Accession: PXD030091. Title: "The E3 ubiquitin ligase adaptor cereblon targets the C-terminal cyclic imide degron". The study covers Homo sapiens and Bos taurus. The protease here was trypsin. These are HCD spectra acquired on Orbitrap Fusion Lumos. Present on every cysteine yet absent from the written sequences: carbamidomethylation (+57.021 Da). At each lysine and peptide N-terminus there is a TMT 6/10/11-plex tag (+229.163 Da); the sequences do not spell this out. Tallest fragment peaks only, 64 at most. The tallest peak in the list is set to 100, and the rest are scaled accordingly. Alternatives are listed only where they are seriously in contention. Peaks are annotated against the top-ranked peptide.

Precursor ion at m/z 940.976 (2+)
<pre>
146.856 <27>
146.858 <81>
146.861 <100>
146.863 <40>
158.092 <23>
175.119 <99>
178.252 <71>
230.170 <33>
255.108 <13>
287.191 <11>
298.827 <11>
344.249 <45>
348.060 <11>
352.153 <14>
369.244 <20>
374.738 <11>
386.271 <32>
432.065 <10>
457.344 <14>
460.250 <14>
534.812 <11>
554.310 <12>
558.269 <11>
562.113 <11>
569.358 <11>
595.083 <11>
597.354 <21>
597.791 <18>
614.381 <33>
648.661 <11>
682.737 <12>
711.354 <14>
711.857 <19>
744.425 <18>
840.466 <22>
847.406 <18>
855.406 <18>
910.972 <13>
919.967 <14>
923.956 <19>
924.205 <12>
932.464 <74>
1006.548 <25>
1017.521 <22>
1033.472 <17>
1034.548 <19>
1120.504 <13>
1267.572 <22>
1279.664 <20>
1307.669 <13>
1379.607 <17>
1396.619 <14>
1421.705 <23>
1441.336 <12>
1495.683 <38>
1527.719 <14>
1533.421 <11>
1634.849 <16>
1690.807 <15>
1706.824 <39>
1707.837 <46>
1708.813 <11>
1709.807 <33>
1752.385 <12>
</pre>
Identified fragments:
y1 +R 175.119
y4 +LGD 460.250
y7 +CLN 847.406
y9 +GE 1033.472
y10 +S 1120.504
y11 +F 1267.572
y12 +E 1396.619
y13 +V 1495.683
b1 +R 386.271
b3 +VE 614.381
b7 1034.548
b8++ +C 597.791
b9 +L 1307.669
b10 +N 1421.705
b10++ 711.354
b13 +LGD 1706.824
y1-NH3 158.092
b3-NH3 597.354
b4-NH3 744.425
b7-NH3 1017.521
a2 457.344
a7 1006.548
a9 1279.664
p-NH3++ 932.464
cleaved tag 230.170
b10++ M+1 711.857
b13 M+1 1707.837
b13 M+2 1708.813
Call: RVEFSGECLNLGDR
Chance of being right: 0.99
Competing matches: nothing close
PTMs: only the fixed ones
Molecular formula: C76[13C]4H130N23[15N]O26S
Theoretical neutral mass: 1879.9413 Da
Intensity explained: 49%
Bond coverage: 10 of 13
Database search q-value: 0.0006
Protein's organism: Bos taurus
Precursor neutral mass: 1879.937 Da